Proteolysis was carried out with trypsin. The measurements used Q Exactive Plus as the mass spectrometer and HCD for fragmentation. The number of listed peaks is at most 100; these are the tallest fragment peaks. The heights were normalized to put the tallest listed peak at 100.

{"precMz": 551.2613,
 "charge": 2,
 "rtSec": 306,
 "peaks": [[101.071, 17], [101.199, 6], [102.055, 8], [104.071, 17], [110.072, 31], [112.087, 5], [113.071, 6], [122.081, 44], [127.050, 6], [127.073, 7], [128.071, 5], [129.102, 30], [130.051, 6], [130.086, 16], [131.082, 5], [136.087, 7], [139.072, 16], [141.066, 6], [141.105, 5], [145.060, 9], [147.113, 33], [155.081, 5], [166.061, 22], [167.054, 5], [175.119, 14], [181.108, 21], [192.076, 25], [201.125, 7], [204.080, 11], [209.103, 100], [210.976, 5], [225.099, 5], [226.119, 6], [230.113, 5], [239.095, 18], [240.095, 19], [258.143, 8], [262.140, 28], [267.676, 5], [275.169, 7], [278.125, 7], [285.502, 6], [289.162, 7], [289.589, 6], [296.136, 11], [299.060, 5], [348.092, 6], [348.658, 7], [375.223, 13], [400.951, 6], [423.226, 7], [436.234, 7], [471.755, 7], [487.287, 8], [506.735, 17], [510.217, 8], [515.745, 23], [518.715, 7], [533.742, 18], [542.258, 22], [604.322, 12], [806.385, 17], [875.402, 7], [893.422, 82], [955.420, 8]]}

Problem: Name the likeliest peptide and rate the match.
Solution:
- AHSSDTQIDK, probability 99%

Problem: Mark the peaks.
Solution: y1 = 147.113 | y2 = 262.140 | y3 = 375.223 | y7 = 806.385 | y8 = 893.422 | y9++ = 515.745 | b2 = 209.103 | b3 = 296.136 | b9 = 955.420 | y1-H2O = 129.102 | y1-NH3 = 130.086 | y8-H2O = 875.402 | y9-H2O++ = 506.735 | b3-H2O = 278.125 | a2 = 181.108 | parent-H2O++ = 542.258 | internal HS = 225.099 | internal TQ = 230.113 | imm(Q) = 101.071 | imm(H) = 110.072

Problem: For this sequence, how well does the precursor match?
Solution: The theoretical value, m/z 551.2622, yields a relative error of -1.6 ppm.

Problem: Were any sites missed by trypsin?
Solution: Missed sites: 0.